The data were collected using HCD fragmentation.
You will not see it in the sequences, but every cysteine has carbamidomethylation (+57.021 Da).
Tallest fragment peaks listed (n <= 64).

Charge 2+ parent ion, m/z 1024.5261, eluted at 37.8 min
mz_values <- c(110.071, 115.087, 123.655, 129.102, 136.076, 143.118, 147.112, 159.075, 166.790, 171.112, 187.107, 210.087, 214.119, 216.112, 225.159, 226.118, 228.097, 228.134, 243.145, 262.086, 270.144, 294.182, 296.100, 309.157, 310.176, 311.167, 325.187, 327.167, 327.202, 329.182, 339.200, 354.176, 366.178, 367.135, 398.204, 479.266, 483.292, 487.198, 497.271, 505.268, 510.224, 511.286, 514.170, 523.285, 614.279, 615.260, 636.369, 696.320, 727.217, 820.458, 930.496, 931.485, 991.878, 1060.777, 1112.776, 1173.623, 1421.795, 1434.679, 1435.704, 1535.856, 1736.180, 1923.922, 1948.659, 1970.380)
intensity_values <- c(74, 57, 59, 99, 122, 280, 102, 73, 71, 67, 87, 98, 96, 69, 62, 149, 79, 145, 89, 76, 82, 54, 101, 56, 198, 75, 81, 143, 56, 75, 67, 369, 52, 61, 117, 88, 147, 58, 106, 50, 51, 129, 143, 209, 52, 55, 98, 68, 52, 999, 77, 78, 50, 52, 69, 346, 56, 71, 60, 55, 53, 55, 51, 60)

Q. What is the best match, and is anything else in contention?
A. GIGTSVVTCPQQPSLGGVYK - almost certain

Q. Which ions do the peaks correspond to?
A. 147.112 = y1, 310.176 = y2, 523.285 = y5, 636.369 = y6, 820.458 = y8, 1173.623 = y11, 171.112 = b2, 228.134 = b3, 329.182 = b4, 129.102 = y1-H2O, 930.496 = y9-H2O, 931.485 = y9-NH3, 311.167 = b4-H2O, 398.204 = b5-H2O, 497.271 = b6-H2O, 143.118 = a2, 159.075 = GT internal, 187.107 = SV internal, 214.119 = GGV internal, 226.118 = PQ internal, 262.086 = TC internal, 327.202 = LGGV internal, 354.176 = PQQ internal, 487.198 = TCPQ internal, 511.286 = PSLGGV internal, 136.076 = imm. Y

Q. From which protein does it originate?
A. Nicotinate phosphoribosyltransferase (NAPRT, Q6XQN6), residues 377 to 396.

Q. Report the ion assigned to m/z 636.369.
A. The annotation at m/z 636.369 is y6, which stands for the last 6 residues (LGGVYK), charge 1+.